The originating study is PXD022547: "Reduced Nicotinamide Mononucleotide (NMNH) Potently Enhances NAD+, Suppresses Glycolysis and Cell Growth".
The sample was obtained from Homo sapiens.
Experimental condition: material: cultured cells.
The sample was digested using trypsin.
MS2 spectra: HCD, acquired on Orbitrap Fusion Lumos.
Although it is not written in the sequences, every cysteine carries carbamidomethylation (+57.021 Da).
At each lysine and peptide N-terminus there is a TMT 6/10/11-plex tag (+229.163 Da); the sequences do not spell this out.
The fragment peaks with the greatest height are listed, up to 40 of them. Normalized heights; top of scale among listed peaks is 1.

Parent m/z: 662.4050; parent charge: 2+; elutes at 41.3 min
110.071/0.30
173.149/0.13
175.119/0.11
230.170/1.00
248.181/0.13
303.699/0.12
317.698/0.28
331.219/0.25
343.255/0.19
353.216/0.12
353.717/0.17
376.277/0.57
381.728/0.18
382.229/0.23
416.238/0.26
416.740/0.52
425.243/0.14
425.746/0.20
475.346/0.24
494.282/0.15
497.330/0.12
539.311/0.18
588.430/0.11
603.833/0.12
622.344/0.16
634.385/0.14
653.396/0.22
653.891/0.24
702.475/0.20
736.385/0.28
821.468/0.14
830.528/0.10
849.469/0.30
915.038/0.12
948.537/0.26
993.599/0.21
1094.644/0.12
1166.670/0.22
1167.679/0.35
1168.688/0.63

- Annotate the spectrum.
  y1 +K = 376.277; y2 +V = 475.346; y3 +L = 588.430; y4 +N = 702.475; y5 +Q = 830.528; y6 +Y = 993.599; b1 +T = 331.219; b2 +Y = 494.282; b3 +Q = 622.344; b4 +N = 736.385; b5 +L = 849.469; b6 +V = 948.537; precursor-H2O++ = 653.396; precursor-NH3++ = 653.891; cleaved tag = 230.170

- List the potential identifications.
  TYQNLVK (0.99)

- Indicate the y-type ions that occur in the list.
  y1, y2, y3, y4, y5 and y6.